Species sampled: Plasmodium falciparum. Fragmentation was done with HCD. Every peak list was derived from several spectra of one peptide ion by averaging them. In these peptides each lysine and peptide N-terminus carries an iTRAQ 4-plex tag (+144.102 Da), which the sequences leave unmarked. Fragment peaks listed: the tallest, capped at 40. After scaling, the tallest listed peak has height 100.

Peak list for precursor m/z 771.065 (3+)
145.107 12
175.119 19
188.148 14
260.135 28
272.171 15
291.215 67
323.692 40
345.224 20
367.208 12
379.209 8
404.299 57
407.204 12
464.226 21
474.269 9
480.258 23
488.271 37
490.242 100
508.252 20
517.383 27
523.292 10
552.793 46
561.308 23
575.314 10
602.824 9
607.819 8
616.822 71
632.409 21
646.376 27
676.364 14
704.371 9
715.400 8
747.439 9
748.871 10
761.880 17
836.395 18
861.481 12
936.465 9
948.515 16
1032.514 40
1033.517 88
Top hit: KNDSLEEQMSNDDIIK (99%)
Mods: only the fixed ones
Intensity explained: 46%
Residues whose order the peaks leave open: K1-D3, L5-E6
Fragment ions: b8++ = 616.822; y1 = 291.215; y2 = 404.299; b7++ = 552.793; b3++ = 323.692; b6++ = 488.271; y3 = 517.383; b3 = 646.376; y4 = 632.409; y7 = 948.515; cleaved tag = 145.107; b4++ = 367.208; y6 = 861.481; y5 = 747.439; b8-H2O++ = 607.819; b4-H2O = 715.400